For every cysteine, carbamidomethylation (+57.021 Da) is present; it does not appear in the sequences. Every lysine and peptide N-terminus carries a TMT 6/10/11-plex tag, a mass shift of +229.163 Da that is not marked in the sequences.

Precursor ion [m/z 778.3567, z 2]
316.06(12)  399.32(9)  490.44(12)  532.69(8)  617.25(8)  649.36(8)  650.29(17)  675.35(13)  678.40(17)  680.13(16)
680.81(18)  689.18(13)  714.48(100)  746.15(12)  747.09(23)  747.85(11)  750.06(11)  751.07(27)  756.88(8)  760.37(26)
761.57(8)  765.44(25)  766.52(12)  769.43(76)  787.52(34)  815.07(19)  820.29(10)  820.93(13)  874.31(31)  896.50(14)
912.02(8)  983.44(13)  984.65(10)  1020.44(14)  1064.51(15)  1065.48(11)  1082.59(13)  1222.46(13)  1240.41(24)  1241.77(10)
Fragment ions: parent-H2O^2+ (769.43) | a4 (650.29) | b4 (678.40) | b8-H2O (1064.51) | b6 (896.50) | b8 (1082.59) | b7 (983.44) | b10-H2O (1222.46) | y2 (316.06) | b2 or y9^2+ (490.44) | b8-H2O 13C (1065.48)
Hits:
1) EMSTFASVGTHC (confidence 99%)
Mods: only the fixed ones | Molecular formula: C62[13C]4H103N16[15N]O22S2 | Theoretical neutral mass: 1554.7010 Da | Error: -1.4 ppm | Intensity explained: 29% | Cleavages seen: 5 of 11 | Measured neutral mass: 1554.699 Da

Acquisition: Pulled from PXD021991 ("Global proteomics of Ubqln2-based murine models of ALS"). The study's record names Homo sapiens and Mus musculus. Urea lysis, reduction/alkylation, methanol-chloroform precipitation, LysC/trypsin digestion, TMT10-plex labelling, basic-pH reversed-phase fractionation (12 fractions), nanoLC C18 with SPS-MS3 on an Orbitrap Fusion. Conditions of this sample: material: hippocampus; tmt channels: Ubqln2 knockout and wild type littermates mixed; method: TMT10-plex SPS-MS3, Orbitrap Fusion; fraction: 3. Cleavage enzyme: trypsin. The fragments were produced by CID. Fragment m/z values are accurate only to about 0.5.